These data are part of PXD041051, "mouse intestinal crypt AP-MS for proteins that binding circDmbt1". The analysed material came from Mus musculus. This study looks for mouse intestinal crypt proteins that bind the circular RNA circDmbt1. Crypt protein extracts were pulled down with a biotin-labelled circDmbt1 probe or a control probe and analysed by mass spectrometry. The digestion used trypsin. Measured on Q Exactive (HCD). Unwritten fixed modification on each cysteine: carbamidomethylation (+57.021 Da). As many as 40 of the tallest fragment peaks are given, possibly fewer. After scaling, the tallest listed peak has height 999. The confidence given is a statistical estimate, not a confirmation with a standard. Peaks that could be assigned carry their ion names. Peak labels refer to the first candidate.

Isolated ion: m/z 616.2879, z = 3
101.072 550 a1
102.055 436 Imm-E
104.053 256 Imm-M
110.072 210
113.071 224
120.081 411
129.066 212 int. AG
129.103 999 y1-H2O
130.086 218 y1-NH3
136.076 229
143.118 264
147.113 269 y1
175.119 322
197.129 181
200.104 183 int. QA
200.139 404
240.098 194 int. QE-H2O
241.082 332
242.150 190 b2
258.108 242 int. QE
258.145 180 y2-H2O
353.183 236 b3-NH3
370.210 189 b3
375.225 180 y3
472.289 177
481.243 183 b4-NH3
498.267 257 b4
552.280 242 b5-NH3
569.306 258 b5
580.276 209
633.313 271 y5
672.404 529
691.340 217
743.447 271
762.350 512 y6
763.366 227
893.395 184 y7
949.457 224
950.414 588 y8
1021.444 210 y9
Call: QLQQAQEAGMEEEVEK (confidence 0.99)
Molecular formula: C75H123N21O31S
Bond coverage: 11 of 15
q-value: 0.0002
Source protein: Flap endonuclease 1 (Fen1, P39749)
Protein's organism: Mus musculus
Precursor neutral mass: 1845.842 Da
Order not fixed by the main ion series: Q1-L2, Q6-E7, V14-E15